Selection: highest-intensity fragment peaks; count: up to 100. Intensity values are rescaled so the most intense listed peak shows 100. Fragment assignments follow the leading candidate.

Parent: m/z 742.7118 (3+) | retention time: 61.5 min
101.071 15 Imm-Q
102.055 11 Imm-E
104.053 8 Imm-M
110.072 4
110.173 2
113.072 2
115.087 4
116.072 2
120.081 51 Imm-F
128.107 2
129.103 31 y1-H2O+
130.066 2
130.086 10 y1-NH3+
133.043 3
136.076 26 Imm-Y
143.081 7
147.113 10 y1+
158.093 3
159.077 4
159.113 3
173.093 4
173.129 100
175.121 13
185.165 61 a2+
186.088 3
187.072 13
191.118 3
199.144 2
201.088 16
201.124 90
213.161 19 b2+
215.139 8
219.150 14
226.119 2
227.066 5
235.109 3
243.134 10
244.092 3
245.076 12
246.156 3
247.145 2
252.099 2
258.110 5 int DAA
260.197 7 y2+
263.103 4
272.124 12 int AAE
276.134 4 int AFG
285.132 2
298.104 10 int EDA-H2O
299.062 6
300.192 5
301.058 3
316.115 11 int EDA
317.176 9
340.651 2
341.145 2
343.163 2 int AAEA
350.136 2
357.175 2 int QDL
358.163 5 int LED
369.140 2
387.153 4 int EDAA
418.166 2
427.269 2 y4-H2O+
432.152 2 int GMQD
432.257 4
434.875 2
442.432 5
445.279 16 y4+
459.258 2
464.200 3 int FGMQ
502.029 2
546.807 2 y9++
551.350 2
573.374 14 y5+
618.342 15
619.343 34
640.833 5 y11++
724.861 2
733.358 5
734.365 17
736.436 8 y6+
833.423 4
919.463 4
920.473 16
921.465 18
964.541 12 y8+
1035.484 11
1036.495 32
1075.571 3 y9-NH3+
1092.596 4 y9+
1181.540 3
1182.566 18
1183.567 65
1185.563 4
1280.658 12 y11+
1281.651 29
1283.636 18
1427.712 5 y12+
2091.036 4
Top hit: VLEDAAEAFGMQDLYKGQLK [near certain, 99%]
PTMs: none; Elemental formula: C99H156N24O32S; Explained intensity: 36%; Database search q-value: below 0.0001; Neutral mass: 2225.114 Da; Residues whose order the peaks leave open: V1-L2, E3-A8, G10-M11, D13-L14, G17-Q18

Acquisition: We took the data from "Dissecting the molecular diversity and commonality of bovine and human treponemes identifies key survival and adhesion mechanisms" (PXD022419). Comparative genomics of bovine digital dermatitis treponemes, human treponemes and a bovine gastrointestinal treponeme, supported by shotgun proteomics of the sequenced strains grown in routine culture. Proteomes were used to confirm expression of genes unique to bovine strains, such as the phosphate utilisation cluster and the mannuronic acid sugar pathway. Recorded for this sample: material: cell pellet. The proteins underwent trypsin digestion. The mass spectrometer used for acquisition was Q Exactive.